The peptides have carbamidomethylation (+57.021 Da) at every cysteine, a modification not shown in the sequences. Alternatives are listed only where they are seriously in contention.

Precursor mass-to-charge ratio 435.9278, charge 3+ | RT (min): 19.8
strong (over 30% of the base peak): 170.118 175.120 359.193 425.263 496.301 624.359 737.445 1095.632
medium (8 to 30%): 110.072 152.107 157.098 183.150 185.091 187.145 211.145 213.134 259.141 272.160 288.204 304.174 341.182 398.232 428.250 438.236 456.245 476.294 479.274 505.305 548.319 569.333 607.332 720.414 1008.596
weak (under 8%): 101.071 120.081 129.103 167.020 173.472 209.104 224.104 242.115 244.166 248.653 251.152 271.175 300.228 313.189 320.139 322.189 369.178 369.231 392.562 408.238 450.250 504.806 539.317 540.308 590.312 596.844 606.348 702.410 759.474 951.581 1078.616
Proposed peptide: LPSGK[+86.0368]LQAHLR [fairly confident]
PTMs: hydroxyisobutyrylation on K5; From protein: Metaxin-1 (Mtx1, P47802); Protein positions: 215-225; Taxon: Mus musculus; Stretches of unproven order: none
What each peak is:
175.120: y1
288.204: y2
425.263: y3
213.134: y3++
496.301: y4
248.653: y4++
624.359: y5
737.445: y6
369.231: y6++
951.581: y7
476.294: y7++
1008.596: y8
504.806: y8++
1095.632: y9
548.319: y9++
596.844: y10++
398.232: y10+++
211.145: b2
569.333: b5
271.175: y2-NH3
408.238: y3-NH3
479.274: y4-NH3
607.332: y5-NH3
304.174: y5-NH3++
720.414: y6-NH3
1078.616: y9-NH3
539.317: y9-H2O++
183.150: a2
157.098: int(PS-CO)
185.091: int(PS)
209.104: int(AH)
224.104: int(PSG-H2O)
242.115: int(PSG)
244.166: int(GK[+86.0368]-CO)
251.152: int(HL)
272.160: int(GK[+86.0368])
313.189: int(LQA)
322.189: int(AHL)
341.182: int(SGK[+86.0368]-H2O)
359.193: int(SGK[+86.0368])
450.250: int(LQAH)
456.245: int(PSGK[+86.0368])
101.071: Q immonium
110.072: H immonium

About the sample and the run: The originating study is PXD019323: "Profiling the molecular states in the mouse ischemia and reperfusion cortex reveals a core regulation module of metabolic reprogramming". The biological material was derived from Mus musculus. The sample was digested using trypsin. Mass spectrometer Q Exactive Plus, fragmentation HCD.